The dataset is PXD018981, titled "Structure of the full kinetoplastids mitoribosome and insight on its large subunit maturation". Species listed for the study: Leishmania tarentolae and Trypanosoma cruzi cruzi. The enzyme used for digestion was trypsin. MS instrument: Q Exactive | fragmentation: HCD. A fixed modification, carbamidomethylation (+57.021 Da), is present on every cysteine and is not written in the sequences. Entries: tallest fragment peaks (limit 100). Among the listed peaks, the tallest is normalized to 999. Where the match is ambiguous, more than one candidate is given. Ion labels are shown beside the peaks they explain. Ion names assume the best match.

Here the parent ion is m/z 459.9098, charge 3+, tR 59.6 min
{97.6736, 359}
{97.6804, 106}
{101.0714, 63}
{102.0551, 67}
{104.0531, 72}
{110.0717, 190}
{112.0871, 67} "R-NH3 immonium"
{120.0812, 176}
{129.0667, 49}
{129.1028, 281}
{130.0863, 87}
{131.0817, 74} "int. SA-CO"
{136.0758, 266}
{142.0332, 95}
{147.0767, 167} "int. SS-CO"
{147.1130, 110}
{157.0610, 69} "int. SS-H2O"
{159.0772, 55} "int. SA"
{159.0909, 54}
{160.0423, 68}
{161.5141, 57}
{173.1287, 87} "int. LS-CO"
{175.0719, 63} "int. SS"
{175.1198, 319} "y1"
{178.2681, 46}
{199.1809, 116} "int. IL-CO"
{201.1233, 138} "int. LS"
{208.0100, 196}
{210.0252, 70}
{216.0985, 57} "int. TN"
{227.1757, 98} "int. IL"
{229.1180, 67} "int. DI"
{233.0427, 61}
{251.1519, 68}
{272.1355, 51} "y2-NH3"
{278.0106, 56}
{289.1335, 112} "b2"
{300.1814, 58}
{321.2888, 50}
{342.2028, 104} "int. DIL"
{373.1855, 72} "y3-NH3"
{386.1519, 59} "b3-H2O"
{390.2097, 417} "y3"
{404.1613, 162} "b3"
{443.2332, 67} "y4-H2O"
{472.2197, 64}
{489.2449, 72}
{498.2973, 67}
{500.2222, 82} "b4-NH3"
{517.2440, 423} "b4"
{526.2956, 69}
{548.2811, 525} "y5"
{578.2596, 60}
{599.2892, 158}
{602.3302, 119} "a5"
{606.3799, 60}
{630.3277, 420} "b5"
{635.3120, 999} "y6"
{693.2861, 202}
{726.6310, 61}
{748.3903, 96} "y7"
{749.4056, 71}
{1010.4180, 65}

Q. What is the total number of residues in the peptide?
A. 12 residues.

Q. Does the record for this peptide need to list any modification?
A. The answer is no.

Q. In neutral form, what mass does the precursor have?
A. 1376.708 Da, from (m/z − 1.00728) × 3.

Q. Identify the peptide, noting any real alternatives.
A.
  CKDILLSSATNR - firm, 99%